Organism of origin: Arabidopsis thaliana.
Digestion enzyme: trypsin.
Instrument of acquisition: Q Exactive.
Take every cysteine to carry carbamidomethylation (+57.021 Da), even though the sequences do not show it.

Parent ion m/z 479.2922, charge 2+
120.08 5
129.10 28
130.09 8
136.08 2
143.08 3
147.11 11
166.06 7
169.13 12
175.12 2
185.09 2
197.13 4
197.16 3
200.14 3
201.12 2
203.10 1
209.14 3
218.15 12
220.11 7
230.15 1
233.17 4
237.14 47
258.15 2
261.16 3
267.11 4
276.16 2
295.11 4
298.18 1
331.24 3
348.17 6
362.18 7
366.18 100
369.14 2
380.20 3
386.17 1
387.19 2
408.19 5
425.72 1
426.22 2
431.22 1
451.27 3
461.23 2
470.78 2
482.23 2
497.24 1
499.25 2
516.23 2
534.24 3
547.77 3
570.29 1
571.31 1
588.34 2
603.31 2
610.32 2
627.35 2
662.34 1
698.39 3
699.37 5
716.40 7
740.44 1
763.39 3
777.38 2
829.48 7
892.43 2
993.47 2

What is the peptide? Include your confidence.
KIQQELAK
Match confidence: 99%

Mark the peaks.
* 129.10 = y1-H2O
* 130.09 = y1-NH3
* 147.11 = y1
* 200.14 = y2-H2O
* 201.12 = y2-NH3
* 218.15 = y2
* 331.24 = y3
* 470.78 = prec-NH3++
* 571.31 = y5-NH3
* 588.34 = y5
* 610.32 = b5-NH3
* 627.35 = b5
* 698.39 = y6-H2O
* 699.37 = y6-NH3
* 716.40 = y6
* 740.44 = b6
* 829.48 = y7

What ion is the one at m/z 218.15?
The peak at m/z 218.15 belongs to y2, i.e. the last 2 residues (AK), charge 1+.